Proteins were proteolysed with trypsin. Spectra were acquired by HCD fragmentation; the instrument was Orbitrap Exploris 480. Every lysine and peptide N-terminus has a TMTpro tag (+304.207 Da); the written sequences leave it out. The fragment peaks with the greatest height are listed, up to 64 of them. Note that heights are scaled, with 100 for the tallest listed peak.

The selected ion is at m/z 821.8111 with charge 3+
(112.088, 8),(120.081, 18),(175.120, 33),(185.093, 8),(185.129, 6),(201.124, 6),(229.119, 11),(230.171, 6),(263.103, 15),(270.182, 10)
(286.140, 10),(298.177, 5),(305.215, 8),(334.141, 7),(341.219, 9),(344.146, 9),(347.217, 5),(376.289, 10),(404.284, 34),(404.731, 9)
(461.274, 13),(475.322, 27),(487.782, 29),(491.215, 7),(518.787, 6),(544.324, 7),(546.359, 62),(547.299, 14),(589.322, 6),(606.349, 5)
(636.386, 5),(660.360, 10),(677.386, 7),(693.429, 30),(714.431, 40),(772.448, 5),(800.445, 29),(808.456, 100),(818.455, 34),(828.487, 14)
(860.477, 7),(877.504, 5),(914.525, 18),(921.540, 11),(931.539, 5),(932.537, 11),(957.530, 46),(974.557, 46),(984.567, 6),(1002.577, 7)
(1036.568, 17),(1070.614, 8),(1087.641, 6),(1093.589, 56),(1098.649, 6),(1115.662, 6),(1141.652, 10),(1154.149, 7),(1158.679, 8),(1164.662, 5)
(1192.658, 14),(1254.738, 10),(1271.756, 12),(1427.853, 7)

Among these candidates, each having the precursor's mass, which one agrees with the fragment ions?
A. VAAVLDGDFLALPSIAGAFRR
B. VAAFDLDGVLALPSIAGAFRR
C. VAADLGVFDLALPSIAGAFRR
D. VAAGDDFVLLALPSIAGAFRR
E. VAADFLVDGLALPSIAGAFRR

Candidate B. The matched b and y ions number 15 for A, 23 for B, 15 for C, 15 for D and 18 for E.

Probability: 99%
Matched peaks:
m/z 112.088: immonium R-NH3
m/z 120.081: immonium F
m/z 175.120: y1
m/z 185.093: internal-PS
m/z 185.129: internal-LA
m/z 201.124: internal-SI
m/z 229.119: internal-DL
m/z 263.103: internal-FD
m/z 270.182: internal-GVL
m/z 286.140: internal-LDG
m/z 298.177: internal-LPS
m/z 305.215: cleaved tag
m/z 334.141: internal-AFD
m/z 341.219: internal-GVLA
m/z 344.146: internal-DLD
m/z 376.289: a1
m/z 404.284: b1
m/z 475.322: b2
m/z 487.782: y9^2+
m/z 491.215: internal-FDLD
m/z 544.324: y10^2+
m/z 546.359: b3
m/z 589.322: y5-NH3
m/z 606.349: y5
m/z 636.386: y12^2+
m/z 660.360: y6-NH3
m/z 677.386: y6
m/z 693.429: b4
m/z 714.431: y14^2+
m/z 808.456: b5
m/z 828.487: y16^2+
m/z 860.477: y8-NH3
m/z 877.504: y8
m/z 921.540: b6
m/z 957.530: y9-NH3
m/z 974.557: y9
m/z 1036.568: b7
m/z 1070.614: y10-NH3
m/z 1087.641: y10
m/z 1093.589: b8
m/z 1141.652: y11-NH3
m/z 1158.679: y11
m/z 1164.662: a9
m/z 1192.658: b9
m/z 1254.738: y12-NH3
m/z 1271.756: y12
m/z 1427.853: y14